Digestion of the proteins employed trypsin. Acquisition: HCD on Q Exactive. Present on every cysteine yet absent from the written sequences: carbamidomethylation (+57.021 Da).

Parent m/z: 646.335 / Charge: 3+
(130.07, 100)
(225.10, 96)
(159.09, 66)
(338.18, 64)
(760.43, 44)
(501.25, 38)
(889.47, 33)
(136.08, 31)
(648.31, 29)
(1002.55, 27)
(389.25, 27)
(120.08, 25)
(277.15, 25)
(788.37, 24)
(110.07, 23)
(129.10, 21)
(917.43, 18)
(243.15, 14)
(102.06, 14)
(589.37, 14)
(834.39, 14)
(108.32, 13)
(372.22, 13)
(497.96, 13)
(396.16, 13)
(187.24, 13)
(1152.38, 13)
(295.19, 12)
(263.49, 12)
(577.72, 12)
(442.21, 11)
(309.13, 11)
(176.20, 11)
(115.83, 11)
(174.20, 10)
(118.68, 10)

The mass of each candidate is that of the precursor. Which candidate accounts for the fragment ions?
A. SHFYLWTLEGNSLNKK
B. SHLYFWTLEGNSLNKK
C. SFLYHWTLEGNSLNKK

B
Matching the b and y ions to the spectrum gives 9 for A, 11 for B and 8 for C.

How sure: almost certain
Annotation: 225.10 is b2, 159.09 is imm(W), 338.18 is b3, 760.43 is y7, 501.25 is b4, 889.47 is y8, 136.08 is imm(Y), 648.31 is b5, 1002.55 is y9, 389.25 is y3, 120.08 is imm(F), 277.15 is internal LY, 110.07 is imm(H), 129.10 is y1-H2O, 917.43 is b7-H2O, 243.15 is internal NK, 102.06 is imm(E), 589.37 is y5, 834.39 is b6, 372.22 is y3-NH3, 295.19 is y5++